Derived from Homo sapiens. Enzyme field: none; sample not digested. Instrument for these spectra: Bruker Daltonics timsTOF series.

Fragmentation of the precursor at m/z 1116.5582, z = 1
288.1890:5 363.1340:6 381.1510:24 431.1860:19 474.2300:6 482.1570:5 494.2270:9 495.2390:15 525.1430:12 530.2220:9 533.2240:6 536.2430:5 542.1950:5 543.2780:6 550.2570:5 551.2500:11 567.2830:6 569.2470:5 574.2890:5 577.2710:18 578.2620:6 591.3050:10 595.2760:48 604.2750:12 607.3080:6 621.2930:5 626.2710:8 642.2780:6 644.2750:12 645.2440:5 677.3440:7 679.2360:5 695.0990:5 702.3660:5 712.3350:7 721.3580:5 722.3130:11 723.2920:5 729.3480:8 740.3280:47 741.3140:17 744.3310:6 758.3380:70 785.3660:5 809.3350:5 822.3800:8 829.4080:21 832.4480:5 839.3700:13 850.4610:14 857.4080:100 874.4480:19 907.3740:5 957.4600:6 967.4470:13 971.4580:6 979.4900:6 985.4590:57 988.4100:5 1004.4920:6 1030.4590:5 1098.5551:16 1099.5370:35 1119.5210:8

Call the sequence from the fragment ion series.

The 1+ precursor at m/z 1116.5582 corresponds to a neutral mass of 1115.551 Da.

b ladder, starting at 1.007 for a proton, read from the N-terminus:
b ion 381.1510: +380.1437 = a stretch of undetermined residues
b ion 494.2270: +113.0760 = L/I
b ion 595.2760: +101.0490 = T
b ion 758.3380: +163.0620 = Y
b ion 857.4080: +99.0700 = V
b ion 985.4590: +128.0510 = Q
Step from the final b ion to the whole peptide (MH+ - H2O): 113.09 = L/I

What the steps support is (380.1437 Da)LTYVQL; they leave the rest open. Read L as L or I.

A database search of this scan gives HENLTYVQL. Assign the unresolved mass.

HEN weighs 380.144, for the gap of 380.1437.
The peptide's calculated mass is 1115.561 Da.

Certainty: 99%
Ions assigned: 381.1510 b3; 494.2270 b4; 567.2830 a5; 577.2710 b5-H2O; 578.2620 b5-NH3; 595.2760 b5; 740.3280 b6-H2O; 741.3140 b6-NH3; 758.3380 b6; 829.4080 a7; 832.4480 y7-H2O; 850.4610 y7; 857.4080 b7; 957.4600 a8; 967.4470 b8-H2O; 979.4900 y8; 985.4590 b8; 1098.5551 parent-H2O; 1099.5370 parent-NH3